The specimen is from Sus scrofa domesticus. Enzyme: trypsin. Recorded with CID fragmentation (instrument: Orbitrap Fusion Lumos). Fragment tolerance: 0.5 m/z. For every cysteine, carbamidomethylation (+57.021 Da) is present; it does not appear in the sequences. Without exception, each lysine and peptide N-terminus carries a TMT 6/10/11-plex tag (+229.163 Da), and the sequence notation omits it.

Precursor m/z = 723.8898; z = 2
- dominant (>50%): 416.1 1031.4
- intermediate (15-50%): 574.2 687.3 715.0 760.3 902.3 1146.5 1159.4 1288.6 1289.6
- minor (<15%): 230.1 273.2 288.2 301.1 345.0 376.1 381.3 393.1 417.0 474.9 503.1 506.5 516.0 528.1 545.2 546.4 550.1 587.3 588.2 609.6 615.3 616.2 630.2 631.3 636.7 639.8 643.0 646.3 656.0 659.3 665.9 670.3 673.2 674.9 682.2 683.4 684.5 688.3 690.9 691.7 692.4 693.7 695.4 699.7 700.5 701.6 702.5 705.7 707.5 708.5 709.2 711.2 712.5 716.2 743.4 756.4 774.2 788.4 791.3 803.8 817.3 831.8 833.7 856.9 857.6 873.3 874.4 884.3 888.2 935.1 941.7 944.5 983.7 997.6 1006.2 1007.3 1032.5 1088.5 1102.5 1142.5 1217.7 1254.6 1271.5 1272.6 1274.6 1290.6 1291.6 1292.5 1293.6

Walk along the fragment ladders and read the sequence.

For the precursor at m/z 723.8898 in charge state 2+, the neutral mass is 1445.765 Da.

Here is the y series, read from the C-terminus and starting from water plus a proton (19.018):
y2 288.2: +269.2 = a gap that could be L/I + R
y4 545.2: +257.0 = a gap that could be A + W, or C(+57.02) + P, or E + Q, or R + T
y5 673.2: +128.0 = Q
y6 760.3: +87.1 = S
y7 873.3: +113.0 = L/I
y8 944.5: +71.2 = A
y9 1031.4: +86.9 = S
y10 1146.5: +115.1 = D
What is left from the last y ion to MH+: 300.3 = A with the terminal +229.16

Take a proton (1.007) as the start and read the b series from the N-terminus:
b1 301.1: +300.1 = A with the terminal +229.16
b3 503.1: +202.0 = a gap that could be A + M, or D + S, or T + T
b4 574.2: +71.1 = A
b5 687.3: +113.1 = L/I
b6 774.2: +86.9 = S
b7 902.3: +128.1 = Q
b9 1159.4: +257.1 = a gap that could be A + W, or C(+57.02) + P, or E + Q, or R + T
b10 1272.6: +113.2 = L/I
Last b -> MH+ - H2O (whole peptide): 156.2 = R

Result: ADSALSQ<gap 257.1>LR, incomplete where a mass is shown. L is written for L/I.

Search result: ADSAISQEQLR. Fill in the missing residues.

257.1: EQ, 257.101 by calculation
Calculated mass 1445.768 Da; observed 1445.765 Da.

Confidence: confident, 99%
Peak labels:
288.2 y2
301.1 b1
416.1 y3 or b2
503.1 b3
545.2 y4
574.2 b4
659.3 a5
673.2 y5
687.3 b5
688.3 b5+i
715.0 p-18^2
756.4 b6-18
760.3 y6
774.2 b6
873.3 y7
884.3 b7-18
902.3 b7
944.5 y8
1031.4 y9
1032.5 y9+i
1142.5 b9-17
1146.5 y10
1159.4 b9
1254.6 b10-18
1272.6 b10